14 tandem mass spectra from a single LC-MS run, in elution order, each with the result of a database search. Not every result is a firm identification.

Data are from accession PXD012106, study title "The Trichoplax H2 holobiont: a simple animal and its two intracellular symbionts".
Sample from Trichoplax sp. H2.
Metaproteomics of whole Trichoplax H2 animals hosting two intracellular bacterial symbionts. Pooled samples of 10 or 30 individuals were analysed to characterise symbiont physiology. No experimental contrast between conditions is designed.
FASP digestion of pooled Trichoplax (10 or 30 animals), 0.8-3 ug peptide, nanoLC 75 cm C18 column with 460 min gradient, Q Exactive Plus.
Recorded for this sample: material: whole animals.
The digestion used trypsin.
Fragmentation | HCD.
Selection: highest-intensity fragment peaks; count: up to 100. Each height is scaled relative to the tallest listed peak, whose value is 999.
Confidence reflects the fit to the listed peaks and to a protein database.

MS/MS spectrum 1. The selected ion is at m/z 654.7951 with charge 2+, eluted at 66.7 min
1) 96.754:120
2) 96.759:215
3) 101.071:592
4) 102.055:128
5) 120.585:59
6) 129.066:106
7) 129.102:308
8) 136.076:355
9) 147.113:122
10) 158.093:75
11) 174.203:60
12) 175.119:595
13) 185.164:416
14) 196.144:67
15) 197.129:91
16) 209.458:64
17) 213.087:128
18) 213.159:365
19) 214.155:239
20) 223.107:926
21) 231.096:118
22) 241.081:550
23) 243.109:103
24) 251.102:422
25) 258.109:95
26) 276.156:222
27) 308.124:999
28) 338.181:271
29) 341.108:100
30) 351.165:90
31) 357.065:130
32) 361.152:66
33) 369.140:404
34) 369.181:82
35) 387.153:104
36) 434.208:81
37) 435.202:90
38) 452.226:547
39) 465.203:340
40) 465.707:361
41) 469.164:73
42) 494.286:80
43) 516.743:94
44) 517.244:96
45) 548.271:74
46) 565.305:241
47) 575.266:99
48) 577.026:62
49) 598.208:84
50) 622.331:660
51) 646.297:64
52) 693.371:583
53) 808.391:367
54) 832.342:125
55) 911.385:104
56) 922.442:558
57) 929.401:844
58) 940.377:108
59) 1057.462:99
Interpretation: EEQNDAGINYR [confident]
Peak annotations: {"immonium Q": 101.07, "a1": 102.06, "int(AG)": 129.07, "immonium Y": 136.08, "y1-NH3": 158.09, "y1": 175.12, "a2": 231.10, "b2-H2O": 241.08, "int(QN)": 243.11, "int(EQ)": 258.11, "y2": 338.18, "b3-H2O": 369.14, "b3": 387.15, "y3-NH3": 435.20, "y3": 452.23, "y9-H2O++": 516.74, "y9-NH3++": 517.24, "y4": 565.31, "b5-H2O": 598.21, "y5": 622.33, "y6": 693.37, "y7": 808.39, "y8": 922.44}

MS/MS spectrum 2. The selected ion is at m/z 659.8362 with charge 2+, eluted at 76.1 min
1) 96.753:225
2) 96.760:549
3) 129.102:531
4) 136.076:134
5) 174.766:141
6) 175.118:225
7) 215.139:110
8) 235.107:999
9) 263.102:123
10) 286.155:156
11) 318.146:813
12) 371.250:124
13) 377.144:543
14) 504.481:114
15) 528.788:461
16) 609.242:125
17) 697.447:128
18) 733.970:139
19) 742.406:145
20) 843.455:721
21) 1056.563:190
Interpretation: DFGGVTSGPPEKK [fairly confident]
Peak annotations: {"y1-H2O": 129.10, "a2": 235.11, "b2": 263.10, "b4": 377.14, "y11++": 528.79, "y7": 742.41, "y8": 843.46, "y11": 1056.56}

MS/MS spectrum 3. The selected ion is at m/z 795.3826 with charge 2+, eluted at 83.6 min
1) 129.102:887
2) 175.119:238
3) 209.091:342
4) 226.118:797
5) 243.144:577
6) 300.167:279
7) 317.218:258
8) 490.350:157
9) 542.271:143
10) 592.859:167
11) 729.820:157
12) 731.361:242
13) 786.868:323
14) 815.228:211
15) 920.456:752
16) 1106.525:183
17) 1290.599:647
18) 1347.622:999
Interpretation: NKGPSGEPSISEMTR [fairly confident]
Peak annotations: {"y1": 175.12, "b2-NH3": 226.12, "b2": 243.14, "b3": 300.17, "prec-NH3++": 786.87, "y8": 920.46, "y12": 1290.60, "y13": 1347.62}

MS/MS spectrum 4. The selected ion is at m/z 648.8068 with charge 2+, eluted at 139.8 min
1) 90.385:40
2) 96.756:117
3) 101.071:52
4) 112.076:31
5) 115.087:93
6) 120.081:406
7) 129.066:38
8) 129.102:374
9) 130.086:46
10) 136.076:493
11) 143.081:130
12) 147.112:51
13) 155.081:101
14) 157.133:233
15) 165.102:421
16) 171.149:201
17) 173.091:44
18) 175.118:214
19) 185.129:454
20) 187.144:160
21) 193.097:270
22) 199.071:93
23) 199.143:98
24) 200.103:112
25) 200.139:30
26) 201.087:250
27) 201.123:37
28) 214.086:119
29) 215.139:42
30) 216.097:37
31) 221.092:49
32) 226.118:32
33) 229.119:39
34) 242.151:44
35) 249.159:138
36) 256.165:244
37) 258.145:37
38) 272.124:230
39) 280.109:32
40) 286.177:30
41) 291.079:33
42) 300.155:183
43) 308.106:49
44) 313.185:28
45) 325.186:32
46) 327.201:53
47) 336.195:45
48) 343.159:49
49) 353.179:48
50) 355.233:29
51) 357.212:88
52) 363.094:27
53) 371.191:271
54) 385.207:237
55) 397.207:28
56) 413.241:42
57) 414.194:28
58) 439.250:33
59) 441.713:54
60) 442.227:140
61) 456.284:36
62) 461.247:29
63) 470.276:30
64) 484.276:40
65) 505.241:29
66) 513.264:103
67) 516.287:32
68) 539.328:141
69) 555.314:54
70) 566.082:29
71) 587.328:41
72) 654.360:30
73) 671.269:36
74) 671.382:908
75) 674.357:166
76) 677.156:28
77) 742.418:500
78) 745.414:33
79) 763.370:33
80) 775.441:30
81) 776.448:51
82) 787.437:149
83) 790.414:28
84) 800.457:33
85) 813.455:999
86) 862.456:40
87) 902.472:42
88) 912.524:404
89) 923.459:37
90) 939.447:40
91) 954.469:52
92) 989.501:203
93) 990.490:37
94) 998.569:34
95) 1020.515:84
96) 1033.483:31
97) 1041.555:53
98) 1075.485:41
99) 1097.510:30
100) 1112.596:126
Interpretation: FC(+57.02)SDLSANLNR [fairly confident]
Peak annotations: {"immonium F": 120.08, "y1": 175.12, "a2": 280.11, "b2": 308.11, "y4": 516.29, "y5": 587.33, "y6": 674.36, "y7": 787.44, "y8": 902.47, "y9": 989.50}
Probable co-eluting peptide: IAAEVAAPISQAR [z=2] - b2 185.13, b3 256.17, b4 385.21, y4 461.25, b5 484.28, b6 555.31, y6 671.38, y7 742.42, y8 813.46, y9 912.52

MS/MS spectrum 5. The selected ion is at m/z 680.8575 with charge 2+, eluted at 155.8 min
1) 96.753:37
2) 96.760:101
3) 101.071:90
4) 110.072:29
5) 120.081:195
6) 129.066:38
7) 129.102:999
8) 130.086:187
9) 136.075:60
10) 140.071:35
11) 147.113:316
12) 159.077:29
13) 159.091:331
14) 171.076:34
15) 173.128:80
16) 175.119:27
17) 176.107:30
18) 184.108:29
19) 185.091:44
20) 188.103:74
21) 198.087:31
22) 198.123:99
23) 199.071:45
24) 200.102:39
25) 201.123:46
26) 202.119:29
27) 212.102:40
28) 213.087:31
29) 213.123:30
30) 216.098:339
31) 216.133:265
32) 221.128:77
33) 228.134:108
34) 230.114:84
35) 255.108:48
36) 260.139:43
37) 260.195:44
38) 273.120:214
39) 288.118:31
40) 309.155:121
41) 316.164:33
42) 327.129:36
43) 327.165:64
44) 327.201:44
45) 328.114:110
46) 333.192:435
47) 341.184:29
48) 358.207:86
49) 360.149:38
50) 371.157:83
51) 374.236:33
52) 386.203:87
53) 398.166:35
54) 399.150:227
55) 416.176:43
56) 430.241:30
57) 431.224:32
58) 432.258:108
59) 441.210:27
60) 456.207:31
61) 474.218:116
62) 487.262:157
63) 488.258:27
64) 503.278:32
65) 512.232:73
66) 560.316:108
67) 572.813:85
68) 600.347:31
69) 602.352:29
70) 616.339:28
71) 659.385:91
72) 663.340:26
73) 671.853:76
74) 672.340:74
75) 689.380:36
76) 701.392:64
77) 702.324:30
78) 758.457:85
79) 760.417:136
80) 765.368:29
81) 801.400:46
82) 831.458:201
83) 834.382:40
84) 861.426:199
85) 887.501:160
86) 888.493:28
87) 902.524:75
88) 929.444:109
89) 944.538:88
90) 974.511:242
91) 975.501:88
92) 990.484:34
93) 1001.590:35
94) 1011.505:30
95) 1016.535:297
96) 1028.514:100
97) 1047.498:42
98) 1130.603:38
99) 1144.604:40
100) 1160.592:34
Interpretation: (+42.01)-SSKEEVVQVWK [confident]
Peak annotations: {"immonium Q": 101.07, "y1-H2O": 129.10, "y1-NH3": 130.09, "y1": 147.11, "immonium W": 159.09, "b2-H2O": 199.07, "y2-NH3": 316.16, "b3-H2O": 327.17, "int(VVQ)": 327.20, "y2": 333.19, "y3": 432.26, "b4-H2O": 456.21, "b4": 474.22, "y4": 560.32, "y9++": 572.81, "y10++": 616.34, "y5": 659.39, "prec-H2O++": 671.85, "prec-NH3++": 672.34, "b6": 702.32, "y6": 758.46, "b7": 801.40, "y7": 887.50, "b8": 929.44, "b9-NH3": 1011.51, "y8": 1016.54, "b9": 1028.51}

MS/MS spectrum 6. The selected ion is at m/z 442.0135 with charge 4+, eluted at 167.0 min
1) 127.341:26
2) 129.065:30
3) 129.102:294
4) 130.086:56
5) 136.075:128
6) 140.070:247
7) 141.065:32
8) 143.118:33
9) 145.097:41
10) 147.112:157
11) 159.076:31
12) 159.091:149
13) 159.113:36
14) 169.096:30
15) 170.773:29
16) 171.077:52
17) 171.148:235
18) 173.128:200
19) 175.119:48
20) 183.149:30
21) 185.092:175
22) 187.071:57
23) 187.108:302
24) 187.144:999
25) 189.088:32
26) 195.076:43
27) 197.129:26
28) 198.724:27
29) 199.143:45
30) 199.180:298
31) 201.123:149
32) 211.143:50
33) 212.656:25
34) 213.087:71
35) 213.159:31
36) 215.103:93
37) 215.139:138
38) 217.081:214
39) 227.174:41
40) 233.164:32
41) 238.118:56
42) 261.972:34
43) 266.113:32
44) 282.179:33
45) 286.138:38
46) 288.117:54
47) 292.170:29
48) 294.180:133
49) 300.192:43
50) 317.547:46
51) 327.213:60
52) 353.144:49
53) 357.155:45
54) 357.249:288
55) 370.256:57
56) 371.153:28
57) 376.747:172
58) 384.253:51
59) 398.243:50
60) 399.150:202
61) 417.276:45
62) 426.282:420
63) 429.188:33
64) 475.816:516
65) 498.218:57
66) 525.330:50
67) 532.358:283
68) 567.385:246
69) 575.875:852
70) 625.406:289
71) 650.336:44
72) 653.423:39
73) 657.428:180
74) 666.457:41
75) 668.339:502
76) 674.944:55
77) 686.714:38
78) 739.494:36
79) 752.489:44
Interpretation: ETADVVSLVVVKPRPR [confident]
Peak annotations: {"y1": 175.12, "b2-H2O": 213.09, "int(VSL-H2O)": 282.18, "int(ADV)": 286.14, "int(TAD)": 288.12, "int(VSL)": 300.19, "y8+++": 317.55, "y5++": 327.21, "y6++": 376.75, "y10+++": 384.25, "b4-H2O": 399.15, "y11+++": 417.28, "y7++": 426.28, "y8++": 475.82, "b5-H2O": 498.22, "y4": 525.33, "y9++": 532.36, "y10++": 575.88, "y11++": 625.41, "y5": 653.42, "y12++": 674.94, "y6": 752.49}

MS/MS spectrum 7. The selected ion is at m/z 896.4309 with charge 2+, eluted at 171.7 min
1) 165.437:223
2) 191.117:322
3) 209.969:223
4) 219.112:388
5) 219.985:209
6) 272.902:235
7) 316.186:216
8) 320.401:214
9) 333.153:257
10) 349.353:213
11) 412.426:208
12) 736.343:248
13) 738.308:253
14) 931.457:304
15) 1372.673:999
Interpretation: FANSPGSTVSYQAFSTK [fairly confident]
Peak annotations: {"a2": 191.12, "b2": 219.11, "b3": 333.15, "y8": 931.46, "y13": 1372.67}

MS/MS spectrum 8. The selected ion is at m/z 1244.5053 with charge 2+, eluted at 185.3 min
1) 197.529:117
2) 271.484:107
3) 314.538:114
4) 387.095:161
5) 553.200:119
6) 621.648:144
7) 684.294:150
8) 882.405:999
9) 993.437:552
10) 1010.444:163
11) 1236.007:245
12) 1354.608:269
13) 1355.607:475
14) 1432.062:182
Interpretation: QDC(+57.02)ADNSDEVAC(+57.02)IQPTC(+57.02)TFEK [tentative]
Peak annotations: {"b3-NH3": 387.10, "y5": 684.29, "y7": 882.41, "y8-NH3": 993.44, "y8": 1010.44, "prec-NH3++": 1236.01, "y11": 1354.61}

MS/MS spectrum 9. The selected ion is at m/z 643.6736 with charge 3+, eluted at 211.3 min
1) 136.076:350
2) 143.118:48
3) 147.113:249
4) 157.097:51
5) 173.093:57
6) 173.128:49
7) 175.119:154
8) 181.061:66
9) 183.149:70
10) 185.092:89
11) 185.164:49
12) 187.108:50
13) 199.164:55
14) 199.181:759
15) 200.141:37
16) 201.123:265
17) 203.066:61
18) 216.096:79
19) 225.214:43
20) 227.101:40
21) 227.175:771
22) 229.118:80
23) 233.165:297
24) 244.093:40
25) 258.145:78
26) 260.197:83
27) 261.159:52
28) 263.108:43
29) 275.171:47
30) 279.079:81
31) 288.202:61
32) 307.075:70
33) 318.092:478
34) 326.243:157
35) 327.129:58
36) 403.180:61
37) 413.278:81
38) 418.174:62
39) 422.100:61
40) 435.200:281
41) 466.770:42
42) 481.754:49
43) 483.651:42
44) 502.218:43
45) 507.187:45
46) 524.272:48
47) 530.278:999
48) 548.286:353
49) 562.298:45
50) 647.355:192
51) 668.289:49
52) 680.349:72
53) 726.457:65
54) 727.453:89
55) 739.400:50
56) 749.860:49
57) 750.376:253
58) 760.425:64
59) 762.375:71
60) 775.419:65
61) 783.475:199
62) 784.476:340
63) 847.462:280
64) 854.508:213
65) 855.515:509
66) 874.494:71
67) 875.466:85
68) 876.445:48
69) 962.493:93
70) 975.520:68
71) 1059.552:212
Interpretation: LLVSPDNSQQSLVLC(+57.02)QK [confident]
Peak annotations: {"y1": 147.11, "a2": 199.18, "b2": 227.18, "y2-NH3": 258.15, "y2": 275.17, "b3": 326.24, "int(PDN)": 327.13, "b4": 413.28, "y3-NH3": 418.17, "y3": 435.20, "y4-H2O": 530.28, "y4": 548.29, "y5": 647.36, "b7": 739.40, "y13-H2O++": 749.86, "y6": 760.43, "y7": 847.46, "y8": 975.52}

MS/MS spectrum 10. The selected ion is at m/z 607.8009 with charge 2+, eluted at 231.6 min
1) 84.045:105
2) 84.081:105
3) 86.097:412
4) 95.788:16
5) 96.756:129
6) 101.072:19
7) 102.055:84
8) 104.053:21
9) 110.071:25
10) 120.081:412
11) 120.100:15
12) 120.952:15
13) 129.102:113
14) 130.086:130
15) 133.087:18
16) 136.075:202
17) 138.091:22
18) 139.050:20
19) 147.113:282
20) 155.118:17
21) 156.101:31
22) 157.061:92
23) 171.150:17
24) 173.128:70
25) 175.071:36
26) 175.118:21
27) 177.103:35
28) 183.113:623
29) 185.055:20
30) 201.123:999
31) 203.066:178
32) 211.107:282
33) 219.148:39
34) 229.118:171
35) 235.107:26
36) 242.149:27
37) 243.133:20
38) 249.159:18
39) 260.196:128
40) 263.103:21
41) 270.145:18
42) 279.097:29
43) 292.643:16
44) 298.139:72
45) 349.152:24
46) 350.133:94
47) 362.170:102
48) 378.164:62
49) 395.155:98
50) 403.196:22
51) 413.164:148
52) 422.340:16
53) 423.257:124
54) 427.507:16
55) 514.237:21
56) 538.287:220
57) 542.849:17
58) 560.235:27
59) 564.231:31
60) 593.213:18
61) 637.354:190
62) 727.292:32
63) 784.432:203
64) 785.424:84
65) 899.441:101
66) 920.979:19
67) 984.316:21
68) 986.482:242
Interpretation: EVSDFVDYIK [confident]
Peak annotations: {"immonium E-H2O": 84.05, "immonium K-NH3": 84.08, "immonium L/I": 86.10, "a1": 102.06, "immonium F": 120.08, "y1-H2O": 129.10, "y1-NH3": 130.09, "immonium Y": 136.08, "y1": 147.11, "int(SD-CO)": 175.07, "int(SD-H2O)": 185.06, "a2": 201.12, "int(SD)": 203.07, "b2-H2O": 211.11, "b2": 229.12, "int(DF-CO)": 235.11, "y2": 260.20, "int(DF)": 263.10, "int(DY)": 279.10, "b3-H2O": 298.14, "int(SDF)": 350.13, "int(DFV)": 362.17, "int(VDY)": 378.16, "b4-H2O": 413.16, "y3": 423.26, "y4": 538.29, "b5-H2O": 560.24, "y5": 637.35, "y7": 899.44, "y8": 986.48}

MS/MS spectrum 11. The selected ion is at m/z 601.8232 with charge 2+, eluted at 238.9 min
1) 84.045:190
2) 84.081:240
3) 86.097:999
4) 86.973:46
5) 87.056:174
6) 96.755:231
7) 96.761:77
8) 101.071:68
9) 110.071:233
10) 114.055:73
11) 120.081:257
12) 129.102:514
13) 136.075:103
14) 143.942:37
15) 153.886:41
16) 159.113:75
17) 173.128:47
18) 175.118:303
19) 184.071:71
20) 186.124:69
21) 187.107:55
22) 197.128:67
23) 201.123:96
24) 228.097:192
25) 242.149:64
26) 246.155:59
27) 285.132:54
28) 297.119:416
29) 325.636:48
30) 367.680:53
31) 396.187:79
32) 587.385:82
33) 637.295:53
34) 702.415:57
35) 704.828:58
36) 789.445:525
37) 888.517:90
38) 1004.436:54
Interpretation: (+42.01)-ANSVSDLSIVR [confident]
Peak annotations: {"immonium L/I": 86.10, "immonium N": 87.06, "b1": 114.06, "int(SV-CO)": 159.11, "int(LS-CO)": 173.13, "y1": 175.12, "int(SV)": 187.11, "int(LS)": 201.12, "b2": 228.10, "b3-H2O": 297.12, "b4-H2O": 396.19, "y5": 587.39, "y6": 702.42, "y7": 789.45, "y8": 888.52}

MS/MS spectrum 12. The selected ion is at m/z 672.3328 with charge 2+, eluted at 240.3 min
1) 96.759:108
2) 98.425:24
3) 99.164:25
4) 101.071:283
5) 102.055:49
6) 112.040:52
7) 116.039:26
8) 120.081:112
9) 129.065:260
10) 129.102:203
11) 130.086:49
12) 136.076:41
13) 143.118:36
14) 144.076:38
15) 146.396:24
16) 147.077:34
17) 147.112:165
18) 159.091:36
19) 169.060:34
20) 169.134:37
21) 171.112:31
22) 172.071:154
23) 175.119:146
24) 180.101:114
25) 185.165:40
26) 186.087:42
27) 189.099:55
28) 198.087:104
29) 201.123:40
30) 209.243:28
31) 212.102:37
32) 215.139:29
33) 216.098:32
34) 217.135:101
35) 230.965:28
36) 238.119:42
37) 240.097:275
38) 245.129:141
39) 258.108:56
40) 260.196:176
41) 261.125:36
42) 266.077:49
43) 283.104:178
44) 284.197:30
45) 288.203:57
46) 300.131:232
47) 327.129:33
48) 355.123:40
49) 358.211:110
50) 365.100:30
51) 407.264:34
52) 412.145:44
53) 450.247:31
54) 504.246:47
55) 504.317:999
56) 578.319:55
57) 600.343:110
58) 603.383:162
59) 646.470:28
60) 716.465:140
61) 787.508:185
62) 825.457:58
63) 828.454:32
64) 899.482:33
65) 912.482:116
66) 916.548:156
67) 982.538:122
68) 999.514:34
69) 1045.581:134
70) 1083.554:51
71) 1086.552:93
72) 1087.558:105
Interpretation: (+42.01)-SQSSSFNYIIR [confident]
Peak annotations: {"immonium Q": 101.07, "a1": 102.06, "immonium F": 120.08, "immonium Y": 136.08, "y1": 175.12, "b2-H2O": 240.10, "b2": 258.11, "y2": 288.20, "b3-H2O": 327.13, "y6": 825.46, "y7": 912.48, "y8": 999.51, "y9": 1086.55, "y9 M+1": 1087.56}
Probable co-eluting peptide: NGQEEALVPFLK [z=2] - y1 147.11, b2 172.07, y2 260.20, b3 300.13, y3 407.26, y4 504.32, y5 603.38, y6 716.47, y7 787.51, y8 916.55, y9 1045.58

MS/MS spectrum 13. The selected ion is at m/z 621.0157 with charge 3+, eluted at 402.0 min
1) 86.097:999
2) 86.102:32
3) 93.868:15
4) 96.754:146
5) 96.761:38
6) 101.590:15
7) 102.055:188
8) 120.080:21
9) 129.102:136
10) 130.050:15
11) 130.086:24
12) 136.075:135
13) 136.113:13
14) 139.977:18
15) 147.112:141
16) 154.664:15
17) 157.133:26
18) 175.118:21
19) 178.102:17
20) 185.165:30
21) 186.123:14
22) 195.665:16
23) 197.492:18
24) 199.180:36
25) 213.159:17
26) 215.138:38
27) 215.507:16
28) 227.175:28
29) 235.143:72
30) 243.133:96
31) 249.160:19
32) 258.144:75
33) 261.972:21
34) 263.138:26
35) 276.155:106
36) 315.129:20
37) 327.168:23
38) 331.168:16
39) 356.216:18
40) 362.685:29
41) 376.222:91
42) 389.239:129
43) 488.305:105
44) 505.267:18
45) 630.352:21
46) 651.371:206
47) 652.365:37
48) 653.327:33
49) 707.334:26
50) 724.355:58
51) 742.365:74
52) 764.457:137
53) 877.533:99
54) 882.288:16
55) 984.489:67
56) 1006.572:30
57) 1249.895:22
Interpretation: EGKLNEALEILYVIEK [confident]
Peak annotations: {"immonium L/I": 86.10, "a1": 102.06, "y1-H2O": 129.10, "y1-NH3": 130.09, "immonium Y": 136.08, "y1": 147.11, "int(VI-CO)": 185.17, "int(GK)": 186.12, "int(IL-CO)": 199.18, "int(VI)": 213.16, "int(LE-CO)": 215.14, "int(IL)": 227.18, "int(LE)": 243.13, "y2-H2O": 258.14, "b5-NH3++": 263.14, "y2": 276.16, "int(NEA)": 315.13, "b6-H2O++": 327.17, "int(LEI)": 356.22, "b7-H2O++": 362.69, "int(LYV)": 376.22, "y3": 389.24, "y4": 488.31, "int(YVIE)": 505.27, "y5": 651.37, "b6-H2O": 653.33, "b7-H2O": 724.36, "b7": 742.37, "y6": 764.46, "y7": 877.53, "b9": 984.49, "y8": 1006.57}

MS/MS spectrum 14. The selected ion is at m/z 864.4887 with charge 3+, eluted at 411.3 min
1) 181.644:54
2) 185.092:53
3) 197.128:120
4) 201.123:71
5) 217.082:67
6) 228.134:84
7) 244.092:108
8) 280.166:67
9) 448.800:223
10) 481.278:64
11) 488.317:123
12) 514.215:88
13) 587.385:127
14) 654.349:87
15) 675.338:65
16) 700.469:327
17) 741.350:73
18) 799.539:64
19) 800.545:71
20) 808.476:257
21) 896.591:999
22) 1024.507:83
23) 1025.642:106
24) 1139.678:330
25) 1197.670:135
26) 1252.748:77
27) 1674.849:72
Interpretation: VTTPLGNVEMPSLINEPVIVSILR [fairly confident]
Peak annotations: {"int(PS)": 185.09, "int(PV)": 197.13, "b2": 201.12, "int(IN)": 228.13, "int(NE)": 244.09, "y8++": 448.80, "int(PLGNV)": 481.28, "y4": 488.32, "y5": 587.39, "int(PSLINE)": 654.35, "y6": 700.47, "y7": 799.54, "y8": 896.59, "b10-H2O": 1024.51, "y9": 1025.64, "y10": 1139.68}